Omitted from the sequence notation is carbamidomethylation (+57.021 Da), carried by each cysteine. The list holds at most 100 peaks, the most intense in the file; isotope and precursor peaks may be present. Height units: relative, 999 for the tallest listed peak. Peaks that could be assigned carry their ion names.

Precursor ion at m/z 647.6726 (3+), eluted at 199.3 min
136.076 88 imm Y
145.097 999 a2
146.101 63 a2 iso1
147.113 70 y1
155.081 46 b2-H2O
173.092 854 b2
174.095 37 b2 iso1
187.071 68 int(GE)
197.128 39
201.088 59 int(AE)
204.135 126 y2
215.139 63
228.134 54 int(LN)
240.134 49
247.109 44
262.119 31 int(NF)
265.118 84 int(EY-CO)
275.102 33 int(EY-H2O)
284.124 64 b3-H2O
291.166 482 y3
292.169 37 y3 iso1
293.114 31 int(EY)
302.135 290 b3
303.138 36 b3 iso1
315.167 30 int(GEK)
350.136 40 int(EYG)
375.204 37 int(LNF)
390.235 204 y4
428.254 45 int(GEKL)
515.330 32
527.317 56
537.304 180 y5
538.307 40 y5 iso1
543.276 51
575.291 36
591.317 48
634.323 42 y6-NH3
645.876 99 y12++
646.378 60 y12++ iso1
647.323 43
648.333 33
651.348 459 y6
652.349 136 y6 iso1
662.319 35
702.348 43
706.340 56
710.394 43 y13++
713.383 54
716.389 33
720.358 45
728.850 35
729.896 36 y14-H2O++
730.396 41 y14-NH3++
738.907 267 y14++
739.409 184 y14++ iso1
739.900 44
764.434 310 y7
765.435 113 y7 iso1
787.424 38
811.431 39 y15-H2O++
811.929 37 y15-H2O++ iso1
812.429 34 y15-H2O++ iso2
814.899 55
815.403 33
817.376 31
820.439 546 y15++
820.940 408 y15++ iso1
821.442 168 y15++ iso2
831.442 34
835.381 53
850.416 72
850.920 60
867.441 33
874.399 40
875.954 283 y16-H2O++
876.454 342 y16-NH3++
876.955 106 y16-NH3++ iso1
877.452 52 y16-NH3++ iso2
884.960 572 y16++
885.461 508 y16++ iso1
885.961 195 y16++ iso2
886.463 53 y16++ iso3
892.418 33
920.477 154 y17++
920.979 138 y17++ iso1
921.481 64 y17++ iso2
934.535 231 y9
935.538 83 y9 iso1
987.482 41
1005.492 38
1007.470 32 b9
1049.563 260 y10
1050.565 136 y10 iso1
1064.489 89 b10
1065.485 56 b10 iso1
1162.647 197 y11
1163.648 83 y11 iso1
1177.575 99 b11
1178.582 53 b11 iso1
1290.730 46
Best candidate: TAEYGEKLDGLLNFVSGK
Match probability: 99%
Lower-ranked matches: n/a
Elemental formula: C87H137N21O29
Precursor error: +3.5 ppm
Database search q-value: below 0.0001
Residues whose order the peaks leave open: none

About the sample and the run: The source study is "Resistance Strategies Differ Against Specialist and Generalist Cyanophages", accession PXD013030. The peptides come from proteins digested with trypsin. How were the spectra acquired? On Q Exactive, using HCD.